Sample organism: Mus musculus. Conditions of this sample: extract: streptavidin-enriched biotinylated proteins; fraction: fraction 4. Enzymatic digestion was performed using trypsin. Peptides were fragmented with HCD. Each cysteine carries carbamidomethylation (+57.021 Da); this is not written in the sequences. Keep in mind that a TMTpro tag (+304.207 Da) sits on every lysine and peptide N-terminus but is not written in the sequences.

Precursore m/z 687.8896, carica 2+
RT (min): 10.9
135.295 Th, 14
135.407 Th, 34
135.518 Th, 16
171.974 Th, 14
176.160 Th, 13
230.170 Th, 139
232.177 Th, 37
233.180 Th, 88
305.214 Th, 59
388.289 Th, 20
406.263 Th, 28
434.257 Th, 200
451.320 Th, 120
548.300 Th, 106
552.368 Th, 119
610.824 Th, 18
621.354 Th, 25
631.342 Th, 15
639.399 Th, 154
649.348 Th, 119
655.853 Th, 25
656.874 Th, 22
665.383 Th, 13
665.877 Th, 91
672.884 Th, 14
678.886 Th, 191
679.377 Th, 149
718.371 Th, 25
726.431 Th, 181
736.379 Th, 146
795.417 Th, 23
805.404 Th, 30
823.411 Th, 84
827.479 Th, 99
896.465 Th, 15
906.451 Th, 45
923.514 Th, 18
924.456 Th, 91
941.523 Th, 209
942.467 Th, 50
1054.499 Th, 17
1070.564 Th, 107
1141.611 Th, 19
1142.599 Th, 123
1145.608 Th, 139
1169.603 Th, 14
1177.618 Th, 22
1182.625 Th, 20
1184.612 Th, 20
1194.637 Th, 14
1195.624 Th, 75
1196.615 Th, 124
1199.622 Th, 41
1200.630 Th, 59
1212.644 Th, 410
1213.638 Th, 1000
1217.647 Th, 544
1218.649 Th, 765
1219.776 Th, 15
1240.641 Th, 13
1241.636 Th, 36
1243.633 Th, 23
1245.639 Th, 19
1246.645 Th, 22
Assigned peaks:
ion	m/z
y1	451.320
y2	552.368
y3	639.399
y4	726.431
y5	827.479
y6	941.523
b1	434.257
b2	548.300
b3	649.348
b4	736.379
b5	823.411
b6	924.456
y6-H2O	923.514
b3-H2O	631.342
b4-H2O	718.371
b5-H2O	805.404
b6-H2O	906.451
a1	406.263
a3	621.354
a5	795.417
a6	896.465
precursor-H2O(2+)	678.886
precursor-NH3(2+)	679.377
tag ion	305.214
Sequence: ENTSSTK (confidence 0.99)
Modified residues: only the fixed ones | Formula: C45[13C]14H101N11[15N]4O21 | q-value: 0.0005 | From protein: Synergin gamma (Synrg, Q5SV85) | Location: 757-763 | Species: Mus musculus | Precursor neutral mass: 1373.765 Da